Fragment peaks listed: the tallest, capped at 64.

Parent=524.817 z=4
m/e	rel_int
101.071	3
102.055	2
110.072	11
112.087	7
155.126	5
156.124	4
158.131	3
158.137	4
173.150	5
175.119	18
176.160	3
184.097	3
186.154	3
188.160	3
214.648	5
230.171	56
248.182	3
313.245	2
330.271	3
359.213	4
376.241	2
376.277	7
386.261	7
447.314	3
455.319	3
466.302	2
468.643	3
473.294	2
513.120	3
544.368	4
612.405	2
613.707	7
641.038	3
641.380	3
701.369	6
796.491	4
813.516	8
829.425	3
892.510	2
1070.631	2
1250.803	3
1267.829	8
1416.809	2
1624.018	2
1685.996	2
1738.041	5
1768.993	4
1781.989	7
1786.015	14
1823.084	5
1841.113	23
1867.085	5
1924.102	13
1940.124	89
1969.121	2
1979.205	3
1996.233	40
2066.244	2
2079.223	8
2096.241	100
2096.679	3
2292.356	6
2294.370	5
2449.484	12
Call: [TMT6plex]-EK[Succinyl]NQPK[TMT6plex]PSPK[TMT6plex]R (confidence 40%)
Observed mass: 2095.239 Da
Identified fragments: 101.071 -> immonium Q | 102.055 -> immonium E | 112.087 -> immonium R-NH3 | 175.119 -> y1 | 230.171 -> whole tag | 359.213 -> b1 | 612.405 -> y3-NH3 | 641.380 -> b10 3+ | 701.369 -> b3 | 796.491 -> y5-NH3 | 813.516 -> y5 | 829.425 -> b4 | 1250.803 -> y7-NH3 | 1267.829 -> y7 | 1738.041 -> y10 | 2096.241 -> p

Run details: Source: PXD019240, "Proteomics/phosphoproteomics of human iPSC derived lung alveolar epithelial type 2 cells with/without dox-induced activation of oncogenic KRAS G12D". Source organism: Homo sapiens. Conditions of this sample: strain: iPSC line with NKX2-1 GFP and SFTPC tdTomato reporters; material: iPSC-derived alveolar epithelial type 2 cells; genotype: doxycycline-inducible KRAS G12D in AAVS1; extract: whole proteome; tmt mix: doxycycline vs vehicle. The sample was digested using trypsin. These spectra were measured on Q Exactive HF-X. Fragments with a clear isotope pattern were recalculated as singly charged ions.